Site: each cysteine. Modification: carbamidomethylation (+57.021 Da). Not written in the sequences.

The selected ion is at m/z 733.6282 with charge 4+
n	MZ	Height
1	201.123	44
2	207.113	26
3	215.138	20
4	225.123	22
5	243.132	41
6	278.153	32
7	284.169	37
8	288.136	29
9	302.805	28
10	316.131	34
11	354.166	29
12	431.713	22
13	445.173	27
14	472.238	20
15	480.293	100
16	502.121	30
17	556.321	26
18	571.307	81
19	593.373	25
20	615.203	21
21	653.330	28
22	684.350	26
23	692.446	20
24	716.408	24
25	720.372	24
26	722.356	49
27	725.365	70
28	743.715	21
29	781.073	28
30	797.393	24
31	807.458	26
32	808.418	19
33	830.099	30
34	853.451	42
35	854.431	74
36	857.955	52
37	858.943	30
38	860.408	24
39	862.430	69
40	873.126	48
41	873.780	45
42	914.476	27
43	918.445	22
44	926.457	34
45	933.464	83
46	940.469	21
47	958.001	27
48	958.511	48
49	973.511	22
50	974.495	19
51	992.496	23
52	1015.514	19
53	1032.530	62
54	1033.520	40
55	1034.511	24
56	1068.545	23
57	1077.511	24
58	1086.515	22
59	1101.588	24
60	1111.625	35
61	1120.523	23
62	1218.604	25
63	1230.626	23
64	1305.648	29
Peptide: DLKDVPEGYSLYLAHEFFDVLPVHK (99%)
Formula: C139H203N31O39
Mass error: -0.6 ppm
Matched intensity: 33%
Organism: Mus musculus
Precursor neutral mass: 2930.484 Da
Annotated peaks: a2 (201.123) | y2 (284.169) | b4 (472.238) | y4 (480.293) | b5 (571.307) | y5 (593.373) | y11²⁺ (684.350) | y6 (692.446) | b7 (797.393) | y7 (807.458) | b8 (854.431) | y14²⁺ (857.955) | y15²⁺ (914.476) | y16²⁺ (958.001) | y16²⁺+i (958.511) | b10-H2O (1086.515) | y9 (1101.588) | b19²⁺ (1120.523) | y21²⁺ (1230.626)

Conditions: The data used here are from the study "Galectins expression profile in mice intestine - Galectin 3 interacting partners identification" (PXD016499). The sample is from Mus musculus. Experimental condition: strain: C57BL/6; material: jejunum enterocytes. The protease here was trypsin. Dissociation method: HCD.